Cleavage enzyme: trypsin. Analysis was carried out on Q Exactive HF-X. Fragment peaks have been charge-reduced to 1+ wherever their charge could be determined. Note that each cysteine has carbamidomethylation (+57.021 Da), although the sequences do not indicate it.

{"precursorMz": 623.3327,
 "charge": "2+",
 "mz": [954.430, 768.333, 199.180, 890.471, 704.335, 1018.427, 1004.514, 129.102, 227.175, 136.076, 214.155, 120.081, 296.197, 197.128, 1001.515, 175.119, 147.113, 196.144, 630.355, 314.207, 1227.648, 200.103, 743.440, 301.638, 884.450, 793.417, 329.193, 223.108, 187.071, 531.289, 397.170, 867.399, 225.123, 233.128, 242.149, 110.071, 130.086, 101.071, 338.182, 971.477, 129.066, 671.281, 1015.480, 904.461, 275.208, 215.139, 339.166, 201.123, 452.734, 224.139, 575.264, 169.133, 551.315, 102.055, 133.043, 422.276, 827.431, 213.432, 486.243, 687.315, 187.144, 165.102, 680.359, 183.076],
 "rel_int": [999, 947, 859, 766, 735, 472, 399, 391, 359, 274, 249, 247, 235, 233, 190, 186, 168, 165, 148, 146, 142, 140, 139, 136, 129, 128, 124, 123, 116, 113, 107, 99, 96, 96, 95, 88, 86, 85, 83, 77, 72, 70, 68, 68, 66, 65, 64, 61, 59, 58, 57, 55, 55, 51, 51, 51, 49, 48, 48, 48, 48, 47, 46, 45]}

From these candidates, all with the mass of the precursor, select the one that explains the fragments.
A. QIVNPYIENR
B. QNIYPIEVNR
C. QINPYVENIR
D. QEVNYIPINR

Answer: C, QINPYVENIR. Matched fragment ions of the b and y series: 4 for A, 3 for B, 7 for C and 1 for D.

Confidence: firm
Interpreted peaks:
  101.071 a1
  102.055 imm E
  136.076 imm Y
  175.119 y1
  214.155 a2
  224.139 b2-H2O
  225.123 b2-NH3
  242.149 b2
  338.182 b3-H2O
  339.166 b3-NH3
  531.289 y4
  630.355 y5
  793.417 y6
  890.471 y7
  1004.514 y8